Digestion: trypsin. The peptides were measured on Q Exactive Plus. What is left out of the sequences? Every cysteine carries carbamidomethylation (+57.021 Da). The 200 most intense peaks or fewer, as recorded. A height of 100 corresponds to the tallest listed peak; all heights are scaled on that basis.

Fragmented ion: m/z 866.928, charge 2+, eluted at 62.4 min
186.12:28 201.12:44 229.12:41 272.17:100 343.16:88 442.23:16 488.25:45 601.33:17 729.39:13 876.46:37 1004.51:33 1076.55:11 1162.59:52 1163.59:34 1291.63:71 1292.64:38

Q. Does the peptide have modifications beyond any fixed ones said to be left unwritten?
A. No, none.

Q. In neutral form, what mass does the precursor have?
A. First m/z − 1.00728, then × 2: 1731.841 Da.

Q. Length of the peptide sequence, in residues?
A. Its length is 15 residues.

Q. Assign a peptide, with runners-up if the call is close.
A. DLNVESAQFQLSEPR (confident)

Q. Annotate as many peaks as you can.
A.
a2: 201.12
b2: 229.12
y2: 272.17
b3: 343.16
b4: 442.23
y4: 488.25
y5: 601.33
y6: 729.39
y7: 876.46
y8: 1004.51
y10: 1162.59
y10 iso1: 1163.59
y11: 1291.63
y11 iso1: 1292.64

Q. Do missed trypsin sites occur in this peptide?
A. The peptide contains none.